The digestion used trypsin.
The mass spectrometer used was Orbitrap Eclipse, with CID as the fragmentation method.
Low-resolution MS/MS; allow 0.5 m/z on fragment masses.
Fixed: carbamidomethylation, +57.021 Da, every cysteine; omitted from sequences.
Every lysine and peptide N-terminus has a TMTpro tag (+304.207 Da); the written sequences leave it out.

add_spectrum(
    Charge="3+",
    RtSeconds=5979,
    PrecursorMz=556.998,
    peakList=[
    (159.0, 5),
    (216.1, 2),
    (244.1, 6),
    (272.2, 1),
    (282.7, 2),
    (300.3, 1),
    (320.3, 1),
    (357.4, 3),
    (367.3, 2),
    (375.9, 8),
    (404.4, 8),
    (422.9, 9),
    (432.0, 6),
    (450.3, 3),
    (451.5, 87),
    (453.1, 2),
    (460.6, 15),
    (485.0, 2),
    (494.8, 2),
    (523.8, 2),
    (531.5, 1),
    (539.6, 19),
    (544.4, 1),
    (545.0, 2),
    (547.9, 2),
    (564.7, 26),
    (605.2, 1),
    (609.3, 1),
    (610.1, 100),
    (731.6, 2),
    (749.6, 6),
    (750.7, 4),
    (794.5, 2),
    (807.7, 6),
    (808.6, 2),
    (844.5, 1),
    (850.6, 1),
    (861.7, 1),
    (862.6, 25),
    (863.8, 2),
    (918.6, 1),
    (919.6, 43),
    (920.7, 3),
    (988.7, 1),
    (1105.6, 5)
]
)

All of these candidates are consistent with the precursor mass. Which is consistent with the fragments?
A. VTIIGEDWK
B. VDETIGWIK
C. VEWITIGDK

Option: B; peptide: VDETIGWIK. Number of matched b and y ions: 3 for A, 12 for B and 2 for C.

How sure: 0.99
Peak annotations:
| m/z | ion |
|---|---|
| 610.1 | b8++ |
| 451.5 | y1 |
| 919.6 | b6 |
| 564.7 | y2 |
| 862.6 | b5 |
| 460.6 | b6++ |
| 422.9 | b5-H2O++ |
| 807.7 | y4 |
| 432.0 | b5++ |
| 749.6 | b4 |
| 1105.6 | b7 |
| 731.6 | b4-H2O |
| 808.6 | y4 13C |
| 863.8 | b5 13C |